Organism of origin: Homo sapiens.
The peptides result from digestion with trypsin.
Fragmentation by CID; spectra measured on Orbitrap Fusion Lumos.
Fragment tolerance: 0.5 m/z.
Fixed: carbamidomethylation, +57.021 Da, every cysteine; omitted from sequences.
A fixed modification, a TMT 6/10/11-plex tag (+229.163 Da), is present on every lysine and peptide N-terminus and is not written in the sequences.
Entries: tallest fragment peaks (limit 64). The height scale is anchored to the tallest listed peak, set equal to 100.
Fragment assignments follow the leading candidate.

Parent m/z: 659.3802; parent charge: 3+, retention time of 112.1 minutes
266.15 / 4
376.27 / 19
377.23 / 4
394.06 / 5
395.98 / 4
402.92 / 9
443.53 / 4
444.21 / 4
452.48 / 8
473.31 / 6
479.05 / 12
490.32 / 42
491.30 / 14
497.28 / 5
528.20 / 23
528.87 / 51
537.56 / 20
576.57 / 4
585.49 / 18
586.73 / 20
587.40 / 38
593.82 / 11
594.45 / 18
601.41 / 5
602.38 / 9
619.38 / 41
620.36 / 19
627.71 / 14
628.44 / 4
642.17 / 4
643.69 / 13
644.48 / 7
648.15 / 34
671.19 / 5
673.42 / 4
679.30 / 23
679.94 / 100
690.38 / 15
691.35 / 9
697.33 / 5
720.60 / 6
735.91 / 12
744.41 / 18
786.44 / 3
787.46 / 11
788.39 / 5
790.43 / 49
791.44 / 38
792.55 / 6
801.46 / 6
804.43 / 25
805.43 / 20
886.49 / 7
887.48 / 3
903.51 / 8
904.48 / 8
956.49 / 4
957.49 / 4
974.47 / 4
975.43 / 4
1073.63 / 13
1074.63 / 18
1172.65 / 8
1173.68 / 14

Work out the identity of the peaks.
y(1) (376.27); y(1) iso1 (377.23); y(5)²⁺ (402.92); y(2)-NH3 (473.31); b(7)-H2O²⁺ (479.05); y(2) (490.32); y(2) iso1 (491.30); b(8)²⁺ (537.56); b(9)²⁺ (586.73); y(9)²⁺ (593.82); y(3)-H2O (601.41); y(3)-NH3 (602.38); y(3) (619.38); y(3) iso1 (620.36); b(10)²⁺ (643.69); y(4)-NH3 (673.42); b(11)²⁺ (679.30); y(4) (690.38); y(4) iso1 (691.35); y(5)-H2O (786.44); y(5)-NH3 (787.46); y(5)-NH3 iso1 (788.39); b(5) (790.43); y(5) (804.43); y(6)-NH3 (886.49); y(6) (903.51); b(7)-H2O (956.49); b(7) (974.47); b(8) (1073.63); b(9) (1172.65)

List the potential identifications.
LINGYPSVVNAENK 99%

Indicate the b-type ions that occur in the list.
b5, b7, b8, b9, b10 and b11.

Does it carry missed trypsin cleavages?
The peptide contains none.